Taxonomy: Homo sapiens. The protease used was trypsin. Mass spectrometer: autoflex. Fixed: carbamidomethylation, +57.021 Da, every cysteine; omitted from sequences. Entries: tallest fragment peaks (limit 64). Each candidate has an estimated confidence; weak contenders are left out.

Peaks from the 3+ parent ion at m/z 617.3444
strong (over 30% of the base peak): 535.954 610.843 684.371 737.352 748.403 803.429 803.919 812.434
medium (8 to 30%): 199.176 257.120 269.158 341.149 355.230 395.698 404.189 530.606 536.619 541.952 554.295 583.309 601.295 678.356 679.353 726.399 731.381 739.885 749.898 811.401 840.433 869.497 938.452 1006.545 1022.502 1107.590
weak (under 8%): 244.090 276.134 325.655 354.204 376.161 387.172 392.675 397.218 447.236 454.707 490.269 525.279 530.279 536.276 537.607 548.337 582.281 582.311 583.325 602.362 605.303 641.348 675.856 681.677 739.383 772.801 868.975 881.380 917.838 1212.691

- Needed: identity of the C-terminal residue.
  Histidine (H).

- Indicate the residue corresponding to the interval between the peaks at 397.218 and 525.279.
  It works out to 128.061, which fits glutamine (Q) (residue mass 128.059).

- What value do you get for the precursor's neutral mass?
  (m/z − 1.00728) × 3 = 1849.011 Da.

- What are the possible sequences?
  #1 LIQQFLTLRPDQQLH 0.99

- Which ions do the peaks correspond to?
  269.158 y2, 397.218 y3, 525.279 y4, 737.352 y6, 447.236 y7(2+), 1006.545 y8, 1107.590 y9, 554.295 y9(2+), 610.843 y10(2+), 684.371 y11(2+), 748.403 y12(2+), 812.434 y13(2+), 868.975 y14(2+), 355.230 b3, 675.856 y11-NH3(2+), 739.885 y12-NH3(2+), 803.429 y13-H2O(2+), 803.919 y13-NH3(2+), 548.337 b9-H2O(2+), 276.134 int QF, 404.189 int QQF

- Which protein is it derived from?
  Phosphatidate cytidylyltransferase 2 (CDS2, O95674), residues 409 to 423.

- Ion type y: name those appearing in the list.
  y2, y3, y4, y6, y7, y8, y9, y10, y11, y12, y13 and y14.